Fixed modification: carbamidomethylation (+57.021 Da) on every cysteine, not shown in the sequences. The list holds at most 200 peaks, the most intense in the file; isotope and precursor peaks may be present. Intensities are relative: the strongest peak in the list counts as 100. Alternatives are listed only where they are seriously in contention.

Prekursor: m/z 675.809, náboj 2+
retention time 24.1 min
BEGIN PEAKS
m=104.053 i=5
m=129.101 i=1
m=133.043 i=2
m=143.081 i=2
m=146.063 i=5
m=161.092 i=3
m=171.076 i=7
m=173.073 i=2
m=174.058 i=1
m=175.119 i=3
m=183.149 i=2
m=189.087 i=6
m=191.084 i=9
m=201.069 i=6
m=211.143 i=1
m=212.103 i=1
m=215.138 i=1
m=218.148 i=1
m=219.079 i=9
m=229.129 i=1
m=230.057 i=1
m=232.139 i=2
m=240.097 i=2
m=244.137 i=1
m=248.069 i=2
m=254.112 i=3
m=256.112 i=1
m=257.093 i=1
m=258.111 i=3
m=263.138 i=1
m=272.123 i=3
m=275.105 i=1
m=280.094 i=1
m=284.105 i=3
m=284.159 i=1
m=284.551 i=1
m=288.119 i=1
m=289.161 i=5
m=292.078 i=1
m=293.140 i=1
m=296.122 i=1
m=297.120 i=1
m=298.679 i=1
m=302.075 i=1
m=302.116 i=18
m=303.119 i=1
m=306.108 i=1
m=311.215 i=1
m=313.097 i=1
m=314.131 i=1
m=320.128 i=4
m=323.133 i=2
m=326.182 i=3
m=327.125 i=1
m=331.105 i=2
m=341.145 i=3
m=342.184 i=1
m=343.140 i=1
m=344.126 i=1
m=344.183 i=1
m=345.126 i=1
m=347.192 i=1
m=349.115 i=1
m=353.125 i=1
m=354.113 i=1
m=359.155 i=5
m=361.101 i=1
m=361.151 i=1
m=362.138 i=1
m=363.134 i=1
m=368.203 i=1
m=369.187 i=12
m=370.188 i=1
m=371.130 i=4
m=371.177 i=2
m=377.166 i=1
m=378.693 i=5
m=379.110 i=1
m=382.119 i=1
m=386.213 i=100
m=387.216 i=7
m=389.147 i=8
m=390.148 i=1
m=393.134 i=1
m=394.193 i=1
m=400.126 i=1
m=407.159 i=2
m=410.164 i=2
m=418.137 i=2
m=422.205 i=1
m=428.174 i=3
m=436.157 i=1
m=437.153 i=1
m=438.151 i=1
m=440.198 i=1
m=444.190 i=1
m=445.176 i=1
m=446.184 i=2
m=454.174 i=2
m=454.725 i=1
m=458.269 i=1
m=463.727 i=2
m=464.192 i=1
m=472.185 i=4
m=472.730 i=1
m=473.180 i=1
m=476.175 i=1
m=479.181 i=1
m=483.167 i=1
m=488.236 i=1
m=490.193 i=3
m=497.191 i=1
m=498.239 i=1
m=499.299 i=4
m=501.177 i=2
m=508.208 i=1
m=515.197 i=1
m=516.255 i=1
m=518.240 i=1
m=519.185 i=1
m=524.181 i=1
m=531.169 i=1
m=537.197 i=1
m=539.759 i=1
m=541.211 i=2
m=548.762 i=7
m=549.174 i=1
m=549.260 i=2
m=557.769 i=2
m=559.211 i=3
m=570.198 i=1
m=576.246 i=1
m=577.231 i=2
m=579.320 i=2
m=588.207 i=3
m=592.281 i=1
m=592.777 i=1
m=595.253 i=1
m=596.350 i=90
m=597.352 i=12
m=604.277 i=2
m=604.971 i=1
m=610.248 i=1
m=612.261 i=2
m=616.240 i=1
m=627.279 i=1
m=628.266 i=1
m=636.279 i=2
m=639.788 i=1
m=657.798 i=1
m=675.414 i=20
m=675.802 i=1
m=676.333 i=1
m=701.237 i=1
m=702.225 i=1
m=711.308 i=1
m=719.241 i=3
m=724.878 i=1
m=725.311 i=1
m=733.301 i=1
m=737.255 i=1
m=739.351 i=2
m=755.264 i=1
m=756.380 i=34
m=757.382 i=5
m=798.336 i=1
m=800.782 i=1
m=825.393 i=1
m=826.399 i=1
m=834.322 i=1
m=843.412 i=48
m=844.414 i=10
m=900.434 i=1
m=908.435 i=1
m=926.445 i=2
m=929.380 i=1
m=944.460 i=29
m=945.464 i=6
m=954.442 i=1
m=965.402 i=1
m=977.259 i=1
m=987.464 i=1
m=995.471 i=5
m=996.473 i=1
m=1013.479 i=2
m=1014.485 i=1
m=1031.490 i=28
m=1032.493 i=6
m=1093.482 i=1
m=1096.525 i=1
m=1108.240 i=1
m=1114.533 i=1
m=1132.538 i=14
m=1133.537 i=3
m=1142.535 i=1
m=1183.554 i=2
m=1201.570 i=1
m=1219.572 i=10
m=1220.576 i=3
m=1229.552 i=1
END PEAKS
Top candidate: MSTSTSCPIPGGR [confident]
Chemical formula: C53H91N17O20S2
Theoretical neutral mass: 1349.6068 Da
Intensity explained: 75%
Order taken from the database: none
Annotated peaks:
386.213  y4
596.350  y6
843.412  y8
756.380  y7
944.460  y9
1031.490  y10
302.116  b3-18
1132.538  y11
597.352  y6+i
369.187  y4-17
844.414  y8+i
1219.572  y12
219.079  b2
191.084  a2
389.147  b4-18
387.216  y4+i
171.076  internal ST-18
1032.493  y10+i
945.464  y9+i
189.087  internal ST
201.069  b2-18
104.053  imm. M
757.382  y7+i
289.161  y3
378.693  y7^2
320.128  b3
499.299  y5
1220.576  y12+i
490.193  b5-18
175.119  y1
1133.537  y11+i
161.092  internal ST-28
133.043  imm. C(cam)
331.105  internal TSC-18
248.069  internal SC
371.177  internal CPI
557.769  y11-18^2
739.351  y7-17
183.149  internal PI-28
1013.479  y10-18
463.727  y9-18^2
407.159  b4
577.231  b6-18
926.445  y9-18
232.139  y2
579.320  y6-17
298.679  y6^2
349.115  internal TSC
737.255  b7-18
1114.533  y11-18
370.188  y4-17+i
211.143  internal PI
303.119  b3-18+i
825.393  y8-18
212.103  internal PGG
965.402  b9
390.148  b4-18+i
472.730  y9^2
368.203  y4-18
508.208  b5
377.166  internal STST
1201.570  y12-18
826.399  y8-18+i
1014.485  y10-18+i
422.205  y8^2
230.057  internal SC-18
755.264  b7

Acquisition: Conditions of this sample: run type: standard. Peptides were fragmented with HCD. Source: synthetic peptides.